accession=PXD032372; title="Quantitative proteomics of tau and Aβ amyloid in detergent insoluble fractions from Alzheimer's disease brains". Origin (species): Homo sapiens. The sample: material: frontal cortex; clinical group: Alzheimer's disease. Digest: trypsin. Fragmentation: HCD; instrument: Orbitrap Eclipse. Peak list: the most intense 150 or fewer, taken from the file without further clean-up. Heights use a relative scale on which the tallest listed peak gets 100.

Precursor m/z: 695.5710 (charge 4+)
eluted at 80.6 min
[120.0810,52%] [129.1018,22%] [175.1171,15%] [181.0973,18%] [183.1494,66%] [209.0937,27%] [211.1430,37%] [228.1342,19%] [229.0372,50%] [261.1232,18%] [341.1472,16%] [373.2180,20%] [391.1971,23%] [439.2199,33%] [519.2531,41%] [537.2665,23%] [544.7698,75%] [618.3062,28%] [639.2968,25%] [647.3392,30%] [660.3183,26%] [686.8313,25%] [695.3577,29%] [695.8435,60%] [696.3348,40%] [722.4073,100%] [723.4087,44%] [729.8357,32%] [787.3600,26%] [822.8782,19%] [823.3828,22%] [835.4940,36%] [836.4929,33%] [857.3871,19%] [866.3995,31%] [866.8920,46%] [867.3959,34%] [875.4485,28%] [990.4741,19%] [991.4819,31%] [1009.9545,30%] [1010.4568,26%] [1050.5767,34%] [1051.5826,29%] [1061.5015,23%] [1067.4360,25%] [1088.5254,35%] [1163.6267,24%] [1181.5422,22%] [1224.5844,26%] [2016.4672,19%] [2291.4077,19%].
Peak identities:
175.12 → y1 +R
373.22 → y3 +TP
647.34 → y5 +HH
875.45 → y7 +ID
990.47 → y8 +D
1061.50 → y9 +A
1224.58 → y10 +Y
729.84 → y12^2+ +SF
787.36 → y13^2+ +D
822.88 → y14^2+ +A
866.40 → y15^2+ +S
1009.95 → y18^2+ +SSI
857.39 → y15-H2O^2+
120.08 → imm(F)
823.38 → y14^2+ isotope
1010.46 → y18^2+ isotope
Call: SSMASSPISSISADSFYADIDHHTPR
Reliability: 90%
PTMs: none
Chemical formula: C118H179N33O43S
Calculated monoisotopic mass: 2778.2555 Da
Mass error: -0.2 ppm
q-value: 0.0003
Protein match: Protein piccolo (PCLO, Q9Y6V0)
Measured neutral mass: 2778.255 Da
Residues whose order the peaks leave open: S1-I8, S9-I11, S15-F16, I20-D21, T24-P25